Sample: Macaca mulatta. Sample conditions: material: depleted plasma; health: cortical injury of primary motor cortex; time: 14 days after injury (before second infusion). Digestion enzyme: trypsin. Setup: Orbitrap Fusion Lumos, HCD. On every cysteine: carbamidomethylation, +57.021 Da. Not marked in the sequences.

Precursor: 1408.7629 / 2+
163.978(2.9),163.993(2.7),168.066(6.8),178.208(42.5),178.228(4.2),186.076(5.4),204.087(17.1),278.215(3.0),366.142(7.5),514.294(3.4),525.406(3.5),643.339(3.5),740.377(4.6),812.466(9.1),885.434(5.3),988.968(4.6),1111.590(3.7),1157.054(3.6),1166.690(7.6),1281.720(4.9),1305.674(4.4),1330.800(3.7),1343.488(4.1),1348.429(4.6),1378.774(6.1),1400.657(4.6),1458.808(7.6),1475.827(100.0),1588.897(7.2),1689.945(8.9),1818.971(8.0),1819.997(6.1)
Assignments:
514.294 → b5
643.339 → b6
812.466 → y7
885.434 → b8
1166.690 → y10
1281.720 → y11
1378.774 → y12
1458.808 → y13-NH3
1475.827 → y13
1588.897 → y14
1689.945 → y15
Peptide: TLDLAENQLETLPPDLLQGPLQLER - high
Elemental formula: C124H206N32O42 | Theoretical neutral mass: 2815.4967 Da | Error: +5.1 ppm | Intensity explained: 53% | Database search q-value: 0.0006